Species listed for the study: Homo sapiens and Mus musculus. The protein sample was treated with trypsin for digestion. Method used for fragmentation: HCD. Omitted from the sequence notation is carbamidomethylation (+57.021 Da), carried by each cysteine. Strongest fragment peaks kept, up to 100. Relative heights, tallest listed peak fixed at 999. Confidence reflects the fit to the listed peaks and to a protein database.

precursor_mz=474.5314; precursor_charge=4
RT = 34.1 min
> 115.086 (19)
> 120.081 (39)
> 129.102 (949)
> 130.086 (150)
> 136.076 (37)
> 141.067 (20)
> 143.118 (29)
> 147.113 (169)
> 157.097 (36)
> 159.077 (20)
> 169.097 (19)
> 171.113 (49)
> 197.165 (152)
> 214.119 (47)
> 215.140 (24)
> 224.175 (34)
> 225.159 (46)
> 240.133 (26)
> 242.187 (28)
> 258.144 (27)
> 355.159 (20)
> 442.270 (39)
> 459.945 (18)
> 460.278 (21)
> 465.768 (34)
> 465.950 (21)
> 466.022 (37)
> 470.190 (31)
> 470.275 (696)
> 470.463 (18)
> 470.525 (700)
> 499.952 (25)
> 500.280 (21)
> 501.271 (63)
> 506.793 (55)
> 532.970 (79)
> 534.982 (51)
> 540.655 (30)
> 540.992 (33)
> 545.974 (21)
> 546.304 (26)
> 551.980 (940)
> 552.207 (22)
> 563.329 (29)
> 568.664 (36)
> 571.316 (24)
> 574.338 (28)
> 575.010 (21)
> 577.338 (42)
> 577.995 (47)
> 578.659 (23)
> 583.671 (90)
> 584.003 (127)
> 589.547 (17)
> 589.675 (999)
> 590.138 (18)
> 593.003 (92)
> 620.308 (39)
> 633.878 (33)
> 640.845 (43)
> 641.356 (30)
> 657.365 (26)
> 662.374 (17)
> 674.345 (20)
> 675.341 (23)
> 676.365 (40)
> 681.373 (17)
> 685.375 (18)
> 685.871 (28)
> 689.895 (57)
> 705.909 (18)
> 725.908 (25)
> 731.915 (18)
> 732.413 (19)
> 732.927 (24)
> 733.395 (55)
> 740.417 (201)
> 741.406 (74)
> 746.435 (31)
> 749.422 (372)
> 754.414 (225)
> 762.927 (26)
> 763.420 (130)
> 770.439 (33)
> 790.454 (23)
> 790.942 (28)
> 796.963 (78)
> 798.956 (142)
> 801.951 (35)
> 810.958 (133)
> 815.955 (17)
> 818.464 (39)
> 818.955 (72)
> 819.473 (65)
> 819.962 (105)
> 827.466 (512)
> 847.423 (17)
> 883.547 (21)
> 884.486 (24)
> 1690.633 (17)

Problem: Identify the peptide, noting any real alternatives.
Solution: KLGVSIREELLRPQEK (firm)

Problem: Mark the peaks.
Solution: 129.102 y1-18; 130.086 y1-17; 143.118 int. LG-28; 147.113 y1; 157.097 int. GV; 171.113 int. LG; 224.175 b2-18; 225.159 b2-17; 242.187 b2; 258.144 y2-18; 355.159 int. PQE; 442.270 b8^2; 470.275 p-17^4; 470.525 p-17^4+i; 499.952 y12^3; 501.271 y4; 506.793 b9^2; 532.970 y13^3; 540.655 b14^3; 540.992 b14^3+i; 551.980 y14^3; 563.329 b10^2; 571.316 y9^2; 583.671 b15^3; 584.003 b15^3+i; 589.675 y15^3; 640.845 y10-17^2; 657.365 y5; 705.909 y11^2; 740.417 y12-18^2; 749.422 y12^2; 770.439 y6; 790.454 y13-17^2; 798.956 y13^2; 818.464 y14-18^2; 818.955 y14-17^2; 827.466 y14^2; 883.547 b8

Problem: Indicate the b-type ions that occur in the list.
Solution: b2, b8, b9, b10, b14 and b15.

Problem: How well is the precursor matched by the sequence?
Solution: We calculate m/z 474.5323, so the error is -1.8 ppm.